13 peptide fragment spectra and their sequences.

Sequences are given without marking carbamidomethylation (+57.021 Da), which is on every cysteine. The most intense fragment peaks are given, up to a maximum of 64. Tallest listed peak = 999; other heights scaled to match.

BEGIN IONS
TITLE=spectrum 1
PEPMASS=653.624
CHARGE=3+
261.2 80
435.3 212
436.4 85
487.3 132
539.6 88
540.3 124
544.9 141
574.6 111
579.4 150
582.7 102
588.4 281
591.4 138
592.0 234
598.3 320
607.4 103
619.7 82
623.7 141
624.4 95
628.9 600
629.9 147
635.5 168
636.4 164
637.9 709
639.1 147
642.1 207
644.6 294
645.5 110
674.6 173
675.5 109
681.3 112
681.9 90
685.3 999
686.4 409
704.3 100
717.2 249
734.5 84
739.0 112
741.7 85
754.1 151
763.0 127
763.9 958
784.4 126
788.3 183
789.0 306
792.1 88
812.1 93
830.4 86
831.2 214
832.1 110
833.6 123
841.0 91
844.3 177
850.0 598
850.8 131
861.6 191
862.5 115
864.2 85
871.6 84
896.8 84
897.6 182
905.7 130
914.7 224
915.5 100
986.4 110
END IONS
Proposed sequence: MEGKDPWEDSVSYYPR
Conf.: 0.99
PTMs: none | Calculated monoisotopic mass: 1957.8516 Da | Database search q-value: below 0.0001 | Organism: Magallana gigas | Precursor neutral mass: 1957.850 Da | Residues the ladder does not order: G3-E8, Y14-R16
Explained peaks:
261.2	b2+
435.3	y3+
436.4	y3+ isotope
487.3	b8++
544.9	b9++
588.4	b10++
598.3	y4+
628.9	b11-H2O++
637.9	b11++
681.3	b12++
685.3	y5+
686.4	y5+ isotope
763.0	b13++
784.4	y6+
844.3	b7+ or b14++
850.0	y14++
871.6	y7+
914.7	y15++
986.4	y8+

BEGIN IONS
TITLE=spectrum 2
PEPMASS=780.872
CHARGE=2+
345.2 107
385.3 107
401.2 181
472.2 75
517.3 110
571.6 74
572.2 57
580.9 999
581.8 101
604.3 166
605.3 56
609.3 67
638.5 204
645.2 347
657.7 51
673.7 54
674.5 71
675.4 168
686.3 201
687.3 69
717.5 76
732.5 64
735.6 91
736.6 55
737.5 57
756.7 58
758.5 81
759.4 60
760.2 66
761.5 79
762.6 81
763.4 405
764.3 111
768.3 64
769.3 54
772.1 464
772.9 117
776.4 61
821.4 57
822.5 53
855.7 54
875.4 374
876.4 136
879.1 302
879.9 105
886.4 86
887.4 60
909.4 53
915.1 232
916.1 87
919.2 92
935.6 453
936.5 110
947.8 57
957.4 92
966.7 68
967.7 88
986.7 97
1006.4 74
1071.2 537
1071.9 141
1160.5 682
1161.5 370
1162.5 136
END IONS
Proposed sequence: VDADPGMVTASGDGLR
Conf.: 0.99
PTMs: none | Calculated monoisotopic mass: 1559.7250 Da | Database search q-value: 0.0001 | Precursor neutral mass: 1559.729 Da | Residues the ladder does not order: V1-A3, P5-G6, G12-D13, G14-R16
Explained peaks:
345.2	y3+
401.2	b4+
517.3	y5+
580.9	y12++
604.3	y6+
605.3	y6+ isotope
638.5	y13++
675.4	y7+
686.3	b7+
687.3	b7+ isotope
772.1	prec-H2O++
776.4	y8+
875.4	y9+
876.4	y9+ isotope
886.4	b9+
887.4	b9+ isotope
957.4	b10+
1006.4	y10+
1160.5	y12+
1161.5	y12+ isotope

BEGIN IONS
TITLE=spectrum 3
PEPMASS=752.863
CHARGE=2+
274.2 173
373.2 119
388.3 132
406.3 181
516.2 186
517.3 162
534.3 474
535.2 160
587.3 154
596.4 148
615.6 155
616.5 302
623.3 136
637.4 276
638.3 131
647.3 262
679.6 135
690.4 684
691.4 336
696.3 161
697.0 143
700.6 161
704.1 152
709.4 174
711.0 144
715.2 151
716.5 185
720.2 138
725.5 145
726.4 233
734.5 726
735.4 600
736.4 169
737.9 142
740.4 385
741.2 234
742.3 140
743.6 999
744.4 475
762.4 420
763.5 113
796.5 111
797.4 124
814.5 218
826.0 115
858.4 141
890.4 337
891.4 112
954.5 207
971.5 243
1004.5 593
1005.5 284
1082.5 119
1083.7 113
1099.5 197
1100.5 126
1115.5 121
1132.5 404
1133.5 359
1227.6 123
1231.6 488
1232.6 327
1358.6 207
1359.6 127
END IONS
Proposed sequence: LCVQNQDIQQMK
Conf.: 0.99
PTMs: only the fixed ones | Calculated monoisotopic mass: 1503.7174 Da | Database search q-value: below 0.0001 | Precursor neutral mass: 1503.711 Da | Residues the ladder does not order: none
Explained peaks:
274.2	b2+
373.2	b3+
388.3	y3-H2O+
406.3	y3+
516.2	y4-H2O+
534.3	y4+
535.2	y4+ isotope
587.3	a5+
616.5	y10++
647.3	y5+
696.3	y11++
726.4	b6-NH3+
743.6	prec-H2O++
762.4	y6+
763.5	y6+ isotope
858.4	b7+
890.4	y7+
891.4	y7+ isotope
954.5	b8-NH3+
971.5	b8+
1004.5	y8+
1005.5	y8+ isotope
1082.5	b9-NH3+
1099.5	b9+
1100.5	b9+ isotope
1115.5	y9-NH3+
1132.5	y9+
1133.5	y9+ isotope
1227.6	b10+
1231.6	y10+
1232.6	y10+ isotope
1358.6	b11+
1359.6	b11+ isotope

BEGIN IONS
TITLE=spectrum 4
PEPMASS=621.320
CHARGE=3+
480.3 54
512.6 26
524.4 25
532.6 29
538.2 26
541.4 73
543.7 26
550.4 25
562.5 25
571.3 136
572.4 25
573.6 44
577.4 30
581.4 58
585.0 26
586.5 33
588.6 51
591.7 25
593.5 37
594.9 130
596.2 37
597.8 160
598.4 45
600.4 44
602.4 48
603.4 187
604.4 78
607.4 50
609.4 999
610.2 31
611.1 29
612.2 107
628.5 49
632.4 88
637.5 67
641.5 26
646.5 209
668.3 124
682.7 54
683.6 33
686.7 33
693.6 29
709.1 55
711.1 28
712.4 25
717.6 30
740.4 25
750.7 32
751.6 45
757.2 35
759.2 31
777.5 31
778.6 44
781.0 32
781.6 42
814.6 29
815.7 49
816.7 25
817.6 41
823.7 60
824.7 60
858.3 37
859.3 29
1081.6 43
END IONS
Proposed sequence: VDLDQPIWNLSTFTGR
Conf.: 0.90
PTMs: none | Calculated monoisotopic mass: 1860.9370 Da | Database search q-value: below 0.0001 | Precursor neutral mass: 1860.938 Da | Residues the ladder does not order: V1-Q5, P6-S11, F13-R16
Explained peaks:
480.3	y4+
571.3	b5+
572.4	b5+ isotope
581.4	y5+
597.8	y10++ or b10++
632.4	b11-H2O++
646.5	y11++
668.3	y6+ or b6+

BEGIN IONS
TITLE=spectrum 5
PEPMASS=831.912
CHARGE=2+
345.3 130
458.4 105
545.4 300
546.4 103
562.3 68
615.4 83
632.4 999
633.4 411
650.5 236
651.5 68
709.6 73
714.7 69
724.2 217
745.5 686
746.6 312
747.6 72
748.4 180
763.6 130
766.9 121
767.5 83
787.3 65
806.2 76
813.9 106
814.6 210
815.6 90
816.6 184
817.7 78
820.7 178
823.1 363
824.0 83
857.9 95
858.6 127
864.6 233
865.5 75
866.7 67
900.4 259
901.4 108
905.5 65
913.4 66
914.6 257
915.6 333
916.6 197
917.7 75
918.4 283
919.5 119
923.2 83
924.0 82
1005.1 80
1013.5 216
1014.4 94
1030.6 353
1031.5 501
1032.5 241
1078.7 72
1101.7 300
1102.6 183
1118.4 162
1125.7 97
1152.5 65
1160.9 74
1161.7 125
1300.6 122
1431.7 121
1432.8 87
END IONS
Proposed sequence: SETDEADGLISSILGR
Conf.: 0.99
PTMs: none | Calculated monoisotopic mass: 1661.8108 Da | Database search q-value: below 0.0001 | Precursor neutral mass: 1661.809 Da | Residues the ladder does not order: S1-E2, T3-E5, G15-R16
Explained peaks:
345.3	y3+
458.4	y4+
545.4	y5+
546.4	y5+ isotope
562.3	b5+
615.4	y6-NH3+ or b6-H2O+
632.4	y6+
633.4	y6+ isotope
724.2	y14++
745.5	y7+
746.6	y7+ isotope
748.4	b7+
787.3	b8-H2O+
823.1	prec-H2O++
858.6	y8+
900.4	b9-H2O+
901.4	b9-H2O+ isotope
915.6	y9+
916.6	y9+ isotope
918.4	b9+
919.5	b9+ isotope
1013.5	b10-H2O+
1014.4	b10-H2O+ isotope
1030.6	y10+
1031.5	b10+
1032.5	b10+ isotope
1101.7	y11+
1102.6	y11+ isotope
1118.4	b11+
1300.6	b13-H2O+
1431.7	b14+
1432.8	b14+ isotope

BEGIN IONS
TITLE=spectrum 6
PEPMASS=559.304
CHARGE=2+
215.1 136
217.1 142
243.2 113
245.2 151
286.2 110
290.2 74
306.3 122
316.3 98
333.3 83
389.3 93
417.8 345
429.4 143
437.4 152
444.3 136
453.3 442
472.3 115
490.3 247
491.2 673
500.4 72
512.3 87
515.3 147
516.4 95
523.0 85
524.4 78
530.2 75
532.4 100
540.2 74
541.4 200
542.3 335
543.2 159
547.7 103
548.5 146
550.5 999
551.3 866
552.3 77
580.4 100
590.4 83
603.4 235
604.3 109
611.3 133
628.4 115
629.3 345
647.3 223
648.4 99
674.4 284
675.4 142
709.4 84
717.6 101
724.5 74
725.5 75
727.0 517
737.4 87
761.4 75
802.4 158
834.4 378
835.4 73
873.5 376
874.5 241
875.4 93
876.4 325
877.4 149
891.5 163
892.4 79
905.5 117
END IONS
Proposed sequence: MLAQALTVDR
Conf.: 0.99
PTMs: none | Calculated monoisotopic mass: 1116.5961 Da | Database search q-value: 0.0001 | Precursor neutral mass: 1116.593 Da | Residues the ladder does not order: M1-L2, D9-R10
Explained peaks:
217.1	a2+
245.2	b2+
290.2	y2+
316.3	b3+
389.3	y3+
437.4	y8++
444.3	b4+
472.3	y4-H2O+
490.3	y4+
515.3	b5+
550.5	prec-H2O++
603.4	y5+
604.3	y5+ isotope
628.4	b6+
674.4	y6+
675.4	y6+ isotope
802.4	y7+
873.5	y8+
874.5	y8+ isotope

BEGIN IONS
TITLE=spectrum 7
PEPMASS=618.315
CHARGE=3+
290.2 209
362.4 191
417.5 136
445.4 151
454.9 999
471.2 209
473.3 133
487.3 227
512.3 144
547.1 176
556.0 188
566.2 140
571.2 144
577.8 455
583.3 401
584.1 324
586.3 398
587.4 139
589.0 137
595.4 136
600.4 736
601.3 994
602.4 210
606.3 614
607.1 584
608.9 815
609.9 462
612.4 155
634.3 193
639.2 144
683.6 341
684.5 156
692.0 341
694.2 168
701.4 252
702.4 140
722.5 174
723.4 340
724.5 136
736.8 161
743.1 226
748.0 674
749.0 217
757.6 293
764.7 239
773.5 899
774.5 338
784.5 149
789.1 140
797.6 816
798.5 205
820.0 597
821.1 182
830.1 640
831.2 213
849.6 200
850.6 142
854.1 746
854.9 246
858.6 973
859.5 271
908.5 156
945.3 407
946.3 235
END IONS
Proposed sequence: HGIYSANSDGQHVQVLK
Conf.: 0.99
PTMs: none | Calculated monoisotopic mass: 1851.9228 Da | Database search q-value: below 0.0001 | Organism: Magallana gigas | Precursor neutral mass: 1851.923 Da | Residues the ladder does not order: S5-N7, G10-Q11
Explained peaks:
362.4	y6++
454.9	y8++
471.2	b4+
473.3	b9++
487.3	y4+
512.3	y9++
556.0	y10++
586.3	y5+
587.4	y5+ isotope
634.3	b12++
692.0	y13++
723.4	y6+
724.5	y6+ isotope
743.1	b7+
748.0	b14++
773.5	y14++
797.6	b15++
830.1	y15++
854.1	b16++
858.6	y16++
908.5	y8+
945.3	b9+
946.3	b9+ isotope

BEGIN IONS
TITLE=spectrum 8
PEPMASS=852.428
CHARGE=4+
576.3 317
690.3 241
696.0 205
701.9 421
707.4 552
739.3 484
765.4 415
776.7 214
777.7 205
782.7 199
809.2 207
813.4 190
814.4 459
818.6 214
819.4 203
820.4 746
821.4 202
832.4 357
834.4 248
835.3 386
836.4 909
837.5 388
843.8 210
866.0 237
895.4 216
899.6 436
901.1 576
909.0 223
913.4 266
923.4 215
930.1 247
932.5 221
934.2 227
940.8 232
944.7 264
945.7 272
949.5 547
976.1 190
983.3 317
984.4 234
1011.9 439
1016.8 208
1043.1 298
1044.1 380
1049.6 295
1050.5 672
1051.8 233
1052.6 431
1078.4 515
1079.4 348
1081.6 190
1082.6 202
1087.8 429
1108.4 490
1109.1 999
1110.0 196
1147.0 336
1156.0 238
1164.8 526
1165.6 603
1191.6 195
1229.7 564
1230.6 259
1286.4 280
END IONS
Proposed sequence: IMKPQGEKPDEFESSISQALLELEMNSDLK
Conf.: 0.90
PTMs: none | Calculated monoisotopic mass: 3405.6684 Da | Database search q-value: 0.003 | Precursor neutral mass: 3405.683 Da | Residues the ladder does not order: I1-E13, S15-I16, S17-Q18, N26-L29
Explained peaks:
576.3	y5+
690.3	y6-NH3+
701.9	b19+++
707.4	y6+
765.4	b13++
809.2	b14++
820.4	b22+++
836.4	y7+
837.5	y7+ isotope
901.1	b24+++
909.0	b16++
932.5	y8-NH3+
949.5	y8+
1016.8	b18++
1043.1	b19-H2O++
1078.4	y9+
1079.4	y9+ isotope
1087.8	b29+++
1108.4	b20++
1191.6	y10+
1229.7	b22++
1286.4	b23++

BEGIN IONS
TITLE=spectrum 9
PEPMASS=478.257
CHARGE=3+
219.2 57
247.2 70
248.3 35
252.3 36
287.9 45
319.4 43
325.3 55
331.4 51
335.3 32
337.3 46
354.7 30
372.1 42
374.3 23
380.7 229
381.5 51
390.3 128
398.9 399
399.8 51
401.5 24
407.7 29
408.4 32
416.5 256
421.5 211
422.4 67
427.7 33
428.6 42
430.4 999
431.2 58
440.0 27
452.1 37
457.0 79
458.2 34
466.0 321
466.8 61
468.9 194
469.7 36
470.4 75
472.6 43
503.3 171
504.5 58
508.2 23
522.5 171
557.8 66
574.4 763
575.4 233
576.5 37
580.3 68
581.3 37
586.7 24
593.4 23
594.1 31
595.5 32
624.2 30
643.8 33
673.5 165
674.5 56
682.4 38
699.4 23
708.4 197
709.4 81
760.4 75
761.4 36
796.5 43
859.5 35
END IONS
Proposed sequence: SRLDCQVALAATK
Conf.: 0.99
PTMs: only the fixed ones | Calculated monoisotopic mass: 1431.7504 Da | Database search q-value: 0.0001 | Precursor neutral mass: 1431.749 Da | Residues the ladder does not order: S1-R2, L3-Q6, T12-K13
Explained peaks:
337.3	y7++
380.7	b6++
390.3	y4+
421.5	b7-H2O++
430.4	b7++
466.0	b8++
503.3	y5+
504.5	y5+ isotope
522.5	b9++
557.8	b10++
574.4	y6+
575.4	y6+ isotope
593.4	b11++
595.5	y11++
673.5	y7+
674.5	y7+ isotope
760.4	b6+
761.4	b6+ isotope
859.5	b7+

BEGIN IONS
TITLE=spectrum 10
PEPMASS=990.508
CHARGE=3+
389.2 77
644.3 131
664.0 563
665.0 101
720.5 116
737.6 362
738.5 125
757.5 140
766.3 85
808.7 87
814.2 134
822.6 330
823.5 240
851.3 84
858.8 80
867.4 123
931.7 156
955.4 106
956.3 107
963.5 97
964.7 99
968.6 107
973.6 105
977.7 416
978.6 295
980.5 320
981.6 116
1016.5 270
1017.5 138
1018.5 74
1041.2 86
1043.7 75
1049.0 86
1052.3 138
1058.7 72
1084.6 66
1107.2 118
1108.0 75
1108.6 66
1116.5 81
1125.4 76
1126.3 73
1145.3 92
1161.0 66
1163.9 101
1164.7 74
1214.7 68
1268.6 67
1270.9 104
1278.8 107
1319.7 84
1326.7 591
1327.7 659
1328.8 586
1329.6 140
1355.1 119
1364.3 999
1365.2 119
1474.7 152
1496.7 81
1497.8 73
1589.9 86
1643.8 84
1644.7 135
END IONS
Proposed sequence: HNNLIQFIGACLDFPNVCVLTEVAPK
Conf.: 0.90
PTMs: only the fixed ones | Calculated monoisotopic mass: 2968.4939 Da | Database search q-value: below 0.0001 | Precursor neutral mass: 2968.502 Da | Residues the ladder does not order: H1-Q6, G9-A10, L12-D13, P15-V17, C18-V19, T21-E22, V23-K26
Explained peaks:
644.3	y6+
664.0	y12++
737.6	y13++
757.5	y7+
822.6	b14++
851.3	y15++
867.4	b7+
931.7	y16++
963.5	b8-NH3+
968.6	b17-H2O++
977.7	b17++
980.5	b8+
981.6	b8+ isotope
1016.5	y9+
1017.5	y9+ isotope
1049.0	b18-NH3++ or b18-H2O++
1052.3	y19++
1107.2	b19++
1108.6	b10+
1116.5	y20-H2O++
1125.4	y20++
1163.9	b20++
1268.6	b11+
1278.8	b22++
1326.7	y12+
1355.1	b24-NH3++ or b24-H2O++
1496.7	b13+
1497.8	b13+ isotope
1643.8	b14+

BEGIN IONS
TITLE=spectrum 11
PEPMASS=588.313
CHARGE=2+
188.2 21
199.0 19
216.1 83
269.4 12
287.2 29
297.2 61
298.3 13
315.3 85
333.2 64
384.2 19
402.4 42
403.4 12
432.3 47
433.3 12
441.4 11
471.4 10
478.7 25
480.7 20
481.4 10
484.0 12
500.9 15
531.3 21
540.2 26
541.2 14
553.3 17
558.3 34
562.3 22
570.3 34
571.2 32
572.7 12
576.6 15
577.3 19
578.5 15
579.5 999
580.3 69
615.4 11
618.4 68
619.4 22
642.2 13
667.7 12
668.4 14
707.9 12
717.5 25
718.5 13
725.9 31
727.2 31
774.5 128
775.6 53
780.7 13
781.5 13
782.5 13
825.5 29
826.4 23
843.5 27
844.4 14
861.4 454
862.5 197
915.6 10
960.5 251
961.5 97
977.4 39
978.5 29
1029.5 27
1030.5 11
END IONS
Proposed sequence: NTVSGVWVWK
Conf.: 0.99
PTMs: none | Calculated monoisotopic mass: 1174.6135 Da | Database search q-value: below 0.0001 | Precursor neutral mass: 1174.611 Da | Residues the ladder does not order: none
Explained peaks:
188.2	a2+
216.1	b2+
287.2	a3+
297.2	b3-H2O+
315.3	b3+
333.2	y2+
402.4	b4+
403.4	b4+ isotope
432.3	y3+
433.3	y3+ isotope
531.3	y9++
558.3	b6+
579.5	prec-H2O++
618.4	y4+
619.4	y4+ isotope
717.5	y5+
718.5	y5+ isotope
774.5	y6+
775.6	y6+ isotope
825.5	b8-H2O+
861.4	y7+
862.5	y7+ isotope
960.5	y8+
961.5	y8+ isotope
1029.5	b9+
1030.5	b9+ isotope

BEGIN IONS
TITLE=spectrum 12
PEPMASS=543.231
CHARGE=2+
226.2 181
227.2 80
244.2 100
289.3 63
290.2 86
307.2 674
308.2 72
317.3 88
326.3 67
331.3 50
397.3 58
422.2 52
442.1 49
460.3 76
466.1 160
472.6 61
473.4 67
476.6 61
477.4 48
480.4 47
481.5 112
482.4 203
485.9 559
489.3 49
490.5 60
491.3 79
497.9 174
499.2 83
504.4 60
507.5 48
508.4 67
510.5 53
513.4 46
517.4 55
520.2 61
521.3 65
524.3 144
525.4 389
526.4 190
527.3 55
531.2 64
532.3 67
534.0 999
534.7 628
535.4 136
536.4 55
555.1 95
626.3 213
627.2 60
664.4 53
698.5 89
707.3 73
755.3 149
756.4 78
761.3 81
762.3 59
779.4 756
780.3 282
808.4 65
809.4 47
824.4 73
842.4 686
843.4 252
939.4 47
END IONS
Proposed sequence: DKSEGFDCK
Conf.: 0.99
PTMs: only the fixed ones | Calculated monoisotopic mass: 1084.4495 Da | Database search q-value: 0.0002 | Precursor neutral mass: 1084.447 Da | Residues the ladder does not order: G5-F6
Explained peaks:
226.2	b2-H2O+
244.2	b2+
290.2	y2-NH3+
307.2	y2+
331.3	b3+
422.2	y3+
460.3	b4+
485.9	y8++
489.3	a5+
499.2	b5-H2O+
534.0	prec-H2O++
626.3	y5+
627.2	y5+ isotope
664.4	b6+
755.3	y6+
756.4	y6+ isotope
761.3	b7-H2O+
779.4	b7+
780.3	b7+ isotope
824.4	y7-H2O+
842.4	y7+
843.4	y7+ isotope
939.4	b8+

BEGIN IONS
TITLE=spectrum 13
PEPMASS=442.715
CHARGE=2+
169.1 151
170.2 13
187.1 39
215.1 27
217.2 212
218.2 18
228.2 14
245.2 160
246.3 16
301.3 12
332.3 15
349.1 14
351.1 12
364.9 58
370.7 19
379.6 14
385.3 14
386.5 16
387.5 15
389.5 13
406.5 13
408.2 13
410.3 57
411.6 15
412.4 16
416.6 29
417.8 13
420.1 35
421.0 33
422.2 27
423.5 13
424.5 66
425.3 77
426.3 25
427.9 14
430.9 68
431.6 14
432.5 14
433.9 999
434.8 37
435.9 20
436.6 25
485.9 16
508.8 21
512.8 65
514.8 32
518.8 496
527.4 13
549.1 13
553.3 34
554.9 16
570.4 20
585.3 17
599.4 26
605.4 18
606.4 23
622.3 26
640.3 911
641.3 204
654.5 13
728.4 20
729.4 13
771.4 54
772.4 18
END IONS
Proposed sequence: LMSMTSSK
Conf.: 0.90
PTMs: none | Calculated monoisotopic mass: 883.4143 Da | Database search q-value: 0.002 | Precursor neutral mass: 883.415 Da | Residues the ladder does not order: M4-K8
Explained peaks:
217.2	a2+ or y2-NH3+
245.2	b2+
433.9	prec-H2O++
553.3	y5+
622.3	y6-H2O+
640.3	y6+
641.3	y6+ isotope
771.4	y7+
772.4	y7+ isotope

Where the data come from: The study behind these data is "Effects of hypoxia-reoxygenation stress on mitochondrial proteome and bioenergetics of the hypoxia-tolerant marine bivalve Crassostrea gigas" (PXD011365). The sample comes from Magallana gigas. Digestion enzyme: trypsin. Fragment m/z values are accurate only to about 0.5.